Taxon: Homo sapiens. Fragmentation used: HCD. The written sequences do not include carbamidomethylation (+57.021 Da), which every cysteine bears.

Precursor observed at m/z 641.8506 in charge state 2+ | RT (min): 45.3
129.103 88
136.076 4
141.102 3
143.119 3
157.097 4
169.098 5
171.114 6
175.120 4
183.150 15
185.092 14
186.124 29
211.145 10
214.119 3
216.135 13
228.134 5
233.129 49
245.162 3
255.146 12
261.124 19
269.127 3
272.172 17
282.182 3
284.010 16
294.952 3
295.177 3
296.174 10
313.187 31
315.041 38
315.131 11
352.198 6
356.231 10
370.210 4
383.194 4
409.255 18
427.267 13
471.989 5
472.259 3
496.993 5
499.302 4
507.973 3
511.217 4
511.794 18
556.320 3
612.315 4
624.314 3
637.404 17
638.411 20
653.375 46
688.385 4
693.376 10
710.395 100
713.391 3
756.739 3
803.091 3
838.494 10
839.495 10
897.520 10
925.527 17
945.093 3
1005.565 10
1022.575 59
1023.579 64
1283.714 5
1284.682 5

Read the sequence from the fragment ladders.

With a charge of 2+, the precursor at m/z 641.8506 amounts to 1281.687 Da as a neutral molecule.

The y series goes from the C-terminus, and its starting value is water plus a proton (19.018):
y1 175.120: +156.102 = R
y2 272.172: +97.052 = P
y4 499.302: +227.130 = a mass that would fit A + R, or L/I + N, or Q + V
y5 556.320: +57.018 = G
y6 653.375: +97.055 = P
y7 710.395: +57.020 = G
y8 838.494: +128.099 = K
y9 925.527: +87.033 = S
y10 1022.575: +97.048 = P
What is left from the last y ion to MH+: 260.12 = a mass that would fit L/I + M(+15.99), or P + Y

Result: <260.12>PSKGPG<227.130>PR, incomplete where a mass is shown.

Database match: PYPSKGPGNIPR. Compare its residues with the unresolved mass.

260.12 = PY (calculated 260.116)
227.130 = NI (calculated 227.127)
Total: 1281.683 Da calculated, 1281.687 Da from the precursor.

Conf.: 0.99
Fragment matches: 710.395 is y7; 1023.579 is y10+i; 1022.575 is y10; 233.129 is a2; 653.375 is y6; 313.187 is int. PSK; 186.124 is int. KG; 261.124 is b2; 511.794 is y10^2; 272.172 is y2; 925.527 is y9; 183.150 is int. IP-CO; 185.092 is int. PS; 216.135 is int. SK; 255.146 is y2-NH3; 211.145 is int. IP; 839.495 is y8+i; 838.494 is y8; 693.376 is y7-NH3; 1005.565 is y10-NH3; 228.134 is int. NI; 370.210 is int. PSKG; 175.120 is y1; 136.076 is imm(Y); 612.315 is b6-H2O; 157.097 is int. PS-CO; 499.302 is y4; 269.127 is int. PGN; 295.177 is int. PSK-H2O; 556.320 is y5